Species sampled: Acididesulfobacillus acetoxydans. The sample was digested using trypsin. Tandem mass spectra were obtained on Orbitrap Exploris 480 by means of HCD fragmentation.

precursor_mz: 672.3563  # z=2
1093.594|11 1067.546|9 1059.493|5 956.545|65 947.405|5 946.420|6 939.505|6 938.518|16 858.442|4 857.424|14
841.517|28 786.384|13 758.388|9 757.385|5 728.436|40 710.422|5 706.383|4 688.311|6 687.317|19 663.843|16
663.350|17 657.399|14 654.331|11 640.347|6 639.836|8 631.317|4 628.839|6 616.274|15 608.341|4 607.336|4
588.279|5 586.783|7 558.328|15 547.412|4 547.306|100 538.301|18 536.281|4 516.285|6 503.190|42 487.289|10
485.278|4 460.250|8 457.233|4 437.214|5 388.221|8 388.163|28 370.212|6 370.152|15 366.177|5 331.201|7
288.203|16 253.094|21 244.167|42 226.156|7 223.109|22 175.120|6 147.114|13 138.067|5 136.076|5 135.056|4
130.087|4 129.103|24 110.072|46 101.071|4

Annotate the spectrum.
  147.114 y1
  244.167 y2
  331.201 y3
  388.221 y4
  487.289 y5
  558.328 y6
  657.399 y7
  728.436 y8
  841.517 y9
  956.545 y10
  1093.594 y11
  547.306 y11^2+
  628.839 y12^2+
  388.163 b3
  503.190 b4
  616.274 b5
  687.317 b6
  786.384 b7
  857.424 b8
  129.103 y1-H2O
  130.087 y1-NH3
  226.156 y2-H2O
  370.212 y4-H2O
  710.422 y8-H2O
  538.301 y11-H2O^2+
  370.152 b3-H2O
  223.109 a2
  588.279 a5
  758.388 a7
  663.350 precursor-H2O^2+
  663.843 precursor-NH3^2+
  253.094 int. HD
  366.177 int. HDI
  437.214 int. HDIA
  110.072 imm H
  136.076 imm Y

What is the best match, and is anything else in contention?
- SYHDIAVAVGSPK (confidence 99%)